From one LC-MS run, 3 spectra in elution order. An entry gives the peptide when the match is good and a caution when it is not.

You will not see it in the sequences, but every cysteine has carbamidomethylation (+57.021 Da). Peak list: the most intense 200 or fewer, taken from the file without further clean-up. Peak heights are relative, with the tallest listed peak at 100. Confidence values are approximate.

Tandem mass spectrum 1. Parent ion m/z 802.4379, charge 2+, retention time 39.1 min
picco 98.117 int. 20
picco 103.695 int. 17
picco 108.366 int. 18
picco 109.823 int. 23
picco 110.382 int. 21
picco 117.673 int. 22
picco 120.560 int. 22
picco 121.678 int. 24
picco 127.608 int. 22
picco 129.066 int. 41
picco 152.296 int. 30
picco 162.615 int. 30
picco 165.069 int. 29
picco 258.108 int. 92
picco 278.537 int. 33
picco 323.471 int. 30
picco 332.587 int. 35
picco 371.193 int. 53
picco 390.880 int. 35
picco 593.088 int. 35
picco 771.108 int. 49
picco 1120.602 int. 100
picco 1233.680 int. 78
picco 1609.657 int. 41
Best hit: QELSPNNAYTLILK [speculative, 35%]; alternatively anything else [fair, 65%]
Precursor neutral mass: 1602.861 Da
Peaks accounted for: b(2) 258.11, b(3) 371.19, y(11) 1233.68

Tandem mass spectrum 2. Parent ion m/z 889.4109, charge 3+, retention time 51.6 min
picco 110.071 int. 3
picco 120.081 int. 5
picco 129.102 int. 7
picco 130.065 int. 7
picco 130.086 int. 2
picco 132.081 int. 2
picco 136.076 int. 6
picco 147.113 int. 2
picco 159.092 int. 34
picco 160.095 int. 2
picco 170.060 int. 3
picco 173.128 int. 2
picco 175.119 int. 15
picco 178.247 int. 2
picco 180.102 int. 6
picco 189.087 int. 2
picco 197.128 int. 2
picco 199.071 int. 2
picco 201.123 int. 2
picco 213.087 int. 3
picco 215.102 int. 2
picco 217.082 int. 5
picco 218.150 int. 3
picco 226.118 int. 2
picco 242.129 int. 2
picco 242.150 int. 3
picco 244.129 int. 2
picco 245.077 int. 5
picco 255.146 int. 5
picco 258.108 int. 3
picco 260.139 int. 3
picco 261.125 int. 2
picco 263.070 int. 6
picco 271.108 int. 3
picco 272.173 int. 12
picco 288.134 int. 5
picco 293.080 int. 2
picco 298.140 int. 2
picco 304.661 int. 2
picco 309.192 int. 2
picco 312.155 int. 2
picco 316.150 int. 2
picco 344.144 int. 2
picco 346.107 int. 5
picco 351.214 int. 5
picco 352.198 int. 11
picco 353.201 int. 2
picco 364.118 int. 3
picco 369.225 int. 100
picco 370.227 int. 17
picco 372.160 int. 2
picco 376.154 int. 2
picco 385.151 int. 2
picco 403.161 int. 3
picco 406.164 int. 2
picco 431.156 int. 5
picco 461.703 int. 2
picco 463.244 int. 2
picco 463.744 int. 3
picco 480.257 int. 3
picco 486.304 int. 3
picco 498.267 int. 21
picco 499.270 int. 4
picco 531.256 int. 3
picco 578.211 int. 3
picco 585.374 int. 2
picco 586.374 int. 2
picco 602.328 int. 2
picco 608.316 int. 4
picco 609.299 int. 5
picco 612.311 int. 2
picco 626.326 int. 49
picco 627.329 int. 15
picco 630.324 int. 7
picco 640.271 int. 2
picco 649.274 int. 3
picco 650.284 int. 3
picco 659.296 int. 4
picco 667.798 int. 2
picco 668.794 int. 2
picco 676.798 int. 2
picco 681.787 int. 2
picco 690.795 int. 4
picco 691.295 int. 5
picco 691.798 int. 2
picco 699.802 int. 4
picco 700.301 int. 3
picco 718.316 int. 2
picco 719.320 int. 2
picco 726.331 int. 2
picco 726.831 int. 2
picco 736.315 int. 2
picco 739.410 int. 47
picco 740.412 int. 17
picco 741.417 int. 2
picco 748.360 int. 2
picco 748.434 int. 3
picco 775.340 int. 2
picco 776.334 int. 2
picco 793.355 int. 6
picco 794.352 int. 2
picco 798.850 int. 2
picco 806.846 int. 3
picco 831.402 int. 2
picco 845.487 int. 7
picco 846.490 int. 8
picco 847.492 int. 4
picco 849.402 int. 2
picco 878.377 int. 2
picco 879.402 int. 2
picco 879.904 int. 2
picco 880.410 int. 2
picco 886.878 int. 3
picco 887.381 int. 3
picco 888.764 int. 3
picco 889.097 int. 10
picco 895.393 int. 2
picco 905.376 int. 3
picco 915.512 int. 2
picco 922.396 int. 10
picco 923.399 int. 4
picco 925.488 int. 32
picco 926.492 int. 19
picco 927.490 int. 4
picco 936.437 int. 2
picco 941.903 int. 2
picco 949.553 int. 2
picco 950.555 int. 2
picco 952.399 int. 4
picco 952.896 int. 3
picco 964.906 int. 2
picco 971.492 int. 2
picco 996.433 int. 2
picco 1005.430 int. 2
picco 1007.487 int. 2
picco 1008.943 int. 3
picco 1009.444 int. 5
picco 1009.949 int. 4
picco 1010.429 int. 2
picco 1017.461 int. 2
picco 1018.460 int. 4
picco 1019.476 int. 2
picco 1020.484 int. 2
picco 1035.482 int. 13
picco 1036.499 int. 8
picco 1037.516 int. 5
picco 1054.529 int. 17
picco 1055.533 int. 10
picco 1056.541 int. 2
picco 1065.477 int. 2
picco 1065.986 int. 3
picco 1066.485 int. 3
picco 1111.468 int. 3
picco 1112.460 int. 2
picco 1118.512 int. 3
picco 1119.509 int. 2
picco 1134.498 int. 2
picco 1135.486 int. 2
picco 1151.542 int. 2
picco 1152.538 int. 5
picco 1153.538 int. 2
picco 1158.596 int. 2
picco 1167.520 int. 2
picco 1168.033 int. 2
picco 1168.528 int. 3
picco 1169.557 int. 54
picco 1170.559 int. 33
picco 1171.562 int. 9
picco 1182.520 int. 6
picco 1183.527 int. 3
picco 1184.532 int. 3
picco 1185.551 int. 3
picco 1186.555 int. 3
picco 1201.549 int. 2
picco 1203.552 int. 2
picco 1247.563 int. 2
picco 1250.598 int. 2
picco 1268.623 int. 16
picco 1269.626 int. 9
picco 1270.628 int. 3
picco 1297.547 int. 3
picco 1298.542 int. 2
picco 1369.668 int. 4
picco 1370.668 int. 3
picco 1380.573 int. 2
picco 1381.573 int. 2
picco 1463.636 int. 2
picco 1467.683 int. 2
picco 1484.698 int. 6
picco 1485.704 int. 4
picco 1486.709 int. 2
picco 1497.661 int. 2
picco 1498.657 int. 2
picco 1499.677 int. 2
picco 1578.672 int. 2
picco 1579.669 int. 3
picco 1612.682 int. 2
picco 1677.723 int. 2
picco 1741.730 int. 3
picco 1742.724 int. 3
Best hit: unassigned
Precursor neutral mass: 2665.211 Da

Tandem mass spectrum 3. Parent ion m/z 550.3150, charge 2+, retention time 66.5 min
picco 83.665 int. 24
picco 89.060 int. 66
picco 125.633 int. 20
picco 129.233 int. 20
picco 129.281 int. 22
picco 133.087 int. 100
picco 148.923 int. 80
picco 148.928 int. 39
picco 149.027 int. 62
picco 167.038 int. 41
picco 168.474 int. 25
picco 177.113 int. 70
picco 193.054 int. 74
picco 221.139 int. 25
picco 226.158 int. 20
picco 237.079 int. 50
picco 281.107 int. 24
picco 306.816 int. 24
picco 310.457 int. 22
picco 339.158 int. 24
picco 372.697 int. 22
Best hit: unassigned
Precursor neutral mass: 1098.615 Da

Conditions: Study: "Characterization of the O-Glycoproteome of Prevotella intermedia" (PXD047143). The origin of the sample is Prevotella intermedia ATCC 25611 = DSM 20706. The sample: strain: ATCC 25611. Proteolysis was carried out with trypsin. Instrument: Orbitrap Fusion Lumos.